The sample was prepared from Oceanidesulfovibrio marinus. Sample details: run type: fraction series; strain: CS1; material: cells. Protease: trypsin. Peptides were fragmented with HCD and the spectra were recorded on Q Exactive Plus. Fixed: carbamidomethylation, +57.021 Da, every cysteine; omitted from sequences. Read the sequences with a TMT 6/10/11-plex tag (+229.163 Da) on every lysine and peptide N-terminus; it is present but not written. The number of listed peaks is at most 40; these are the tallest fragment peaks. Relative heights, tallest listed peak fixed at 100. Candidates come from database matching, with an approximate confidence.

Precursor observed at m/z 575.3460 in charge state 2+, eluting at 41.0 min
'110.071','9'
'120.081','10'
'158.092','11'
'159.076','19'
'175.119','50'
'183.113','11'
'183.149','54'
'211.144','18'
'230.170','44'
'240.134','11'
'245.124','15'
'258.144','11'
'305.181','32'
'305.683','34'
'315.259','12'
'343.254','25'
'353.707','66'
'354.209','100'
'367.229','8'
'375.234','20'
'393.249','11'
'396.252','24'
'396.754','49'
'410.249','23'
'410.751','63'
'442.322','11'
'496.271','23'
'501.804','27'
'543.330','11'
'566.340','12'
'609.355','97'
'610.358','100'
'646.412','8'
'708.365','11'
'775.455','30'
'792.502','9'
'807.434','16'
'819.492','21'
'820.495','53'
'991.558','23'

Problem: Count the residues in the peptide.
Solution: The peptide is 8 residues long.

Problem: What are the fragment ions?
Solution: y1 +R 175.119 | y3 +IS 375.234 | y6 +GFE 708.365 | y7 +V 807.434 | b1 +L 343.254 | b2 +V 442.322 | b4 +GF 646.412 | b5 +E 775.455 | y1-NH3 158.092 | y2-NH3 245.124 | a1 315.259 | parent-H2O++ 566.340 | immonium F 120.081 | tag ion 230.170

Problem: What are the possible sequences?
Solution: LVGFEISR
How sure: 0.99